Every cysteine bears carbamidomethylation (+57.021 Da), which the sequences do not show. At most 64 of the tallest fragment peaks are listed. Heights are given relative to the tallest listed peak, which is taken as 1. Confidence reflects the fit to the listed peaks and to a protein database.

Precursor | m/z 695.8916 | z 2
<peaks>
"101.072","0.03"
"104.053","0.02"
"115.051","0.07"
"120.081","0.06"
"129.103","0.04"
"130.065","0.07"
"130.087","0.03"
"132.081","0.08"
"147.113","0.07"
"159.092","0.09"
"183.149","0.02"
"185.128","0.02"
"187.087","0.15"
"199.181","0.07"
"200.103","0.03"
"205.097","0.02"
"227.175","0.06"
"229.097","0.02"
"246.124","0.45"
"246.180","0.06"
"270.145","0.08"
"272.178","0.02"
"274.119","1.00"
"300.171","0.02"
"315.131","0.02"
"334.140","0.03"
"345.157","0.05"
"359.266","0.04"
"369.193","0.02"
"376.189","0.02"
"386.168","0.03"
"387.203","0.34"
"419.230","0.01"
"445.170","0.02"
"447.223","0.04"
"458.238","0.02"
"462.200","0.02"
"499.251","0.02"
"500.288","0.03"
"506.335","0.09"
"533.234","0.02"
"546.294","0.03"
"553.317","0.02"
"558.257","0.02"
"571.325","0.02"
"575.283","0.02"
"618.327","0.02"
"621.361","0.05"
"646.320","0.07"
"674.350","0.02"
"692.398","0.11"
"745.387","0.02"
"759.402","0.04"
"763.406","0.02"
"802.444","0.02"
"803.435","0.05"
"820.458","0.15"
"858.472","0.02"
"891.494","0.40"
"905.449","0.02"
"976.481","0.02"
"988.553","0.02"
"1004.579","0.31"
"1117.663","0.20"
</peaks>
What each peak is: y(1) at 147.113 | y(2) at 246.180 | y(3) at 359.266 | y(4) at 506.335 | y(5) at 621.361 | y(6) at 692.398 | y(7) at 820.458 | y(8) at 891.494 | y(9) at 1004.579 | y(10) at 1117.663 | b(2) at 274.119 | b(3) at 387.203 | b(4) at 500.288 | b(5) at 571.325 | y(1)-18 at 129.103 | y(1)-17 at 130.087 | y(7)-18 at 802.444 | y(7)-17 at 803.435 | b(3)-18 at 369.193 | b(5)-18 at 553.317 | a(2) at 246.124 | int(LA) at 185.128 | int(LL-28) at 199.181 | int(AQ) at 200.103 | int(LL) at 227.175 | int(WL-28) at 272.178 | int(WL) at 300.171 | int(QAD) at 315.131 | int(ADF) at 334.140 | int(DFL) at 376.189 | int(AQAD) at 386.168 | int(ADFL) at 447.223 | int(QADF) at 462.200 | Imm-Q at 101.072 | Imm-F at 120.081 | Imm-W at 159.092
Candidate: SWLLAQADFLVK
Match probability: 99%
Mods: none
Chemical formula: C67H103N15O17
Precursor error: +2.2 ppm
Bond coverage: 10 of 11
Protein: Uroporphyrinogen-III C-methyltransferase (hemX, A0A6L9JIF1)
Location: 134-145
Observed mass: 1389.769 Da

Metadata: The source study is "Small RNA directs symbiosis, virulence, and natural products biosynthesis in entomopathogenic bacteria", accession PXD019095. The biological source of the sample is Photorhabdus laumondii. Digestion was done with trypsin. The instrument used was Q Exactive.